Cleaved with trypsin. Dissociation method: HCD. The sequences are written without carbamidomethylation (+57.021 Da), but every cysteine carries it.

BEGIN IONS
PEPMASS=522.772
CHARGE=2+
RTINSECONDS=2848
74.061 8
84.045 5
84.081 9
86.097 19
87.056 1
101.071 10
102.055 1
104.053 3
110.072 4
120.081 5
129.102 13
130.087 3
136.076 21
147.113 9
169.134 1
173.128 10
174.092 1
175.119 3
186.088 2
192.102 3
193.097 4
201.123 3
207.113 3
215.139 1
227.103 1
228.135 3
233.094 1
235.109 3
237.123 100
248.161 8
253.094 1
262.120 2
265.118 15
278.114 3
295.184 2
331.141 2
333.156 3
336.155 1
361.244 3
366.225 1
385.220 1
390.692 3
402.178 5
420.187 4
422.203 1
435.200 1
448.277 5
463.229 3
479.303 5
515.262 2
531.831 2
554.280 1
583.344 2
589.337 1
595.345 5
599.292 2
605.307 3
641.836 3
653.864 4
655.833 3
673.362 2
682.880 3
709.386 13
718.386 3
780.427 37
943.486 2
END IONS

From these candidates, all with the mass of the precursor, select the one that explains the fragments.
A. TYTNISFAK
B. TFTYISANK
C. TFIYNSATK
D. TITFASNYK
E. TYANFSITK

The answer is E, TYANFSITK. Count of matched b and y ions: 4 for A, 2 for B, 3 for C, 3 for D and 10 for E.

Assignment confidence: 0.99
Matched peaks: 237.12 is a2, 780.43 is y7, 136.08 is imm. Y, 86.10 is imm. L/I, 265.12 is b2, 709.39 is y6, 129.10 is y1-H2O, 173.13 is int SI-CO, 147.11 is y1, 84.08 is imm. K-NH3, 248.16 is y2, 74.06 is a1, 448.28 is y4, 120.08 is imm. F, 595.35 is y5, 420.19 is int ANFS, 207.11 is int YA-CO, 130.09 is y1-NH3, 361.24 is y3, 201.12 is int SI, 333.16 is int ANF, 235.11 is int YA, 186.09 is int AN, 943.49 is y8, 262.12 is int NF, 336.16 is b3, 87.06 is imm. N, 215.14 is int IT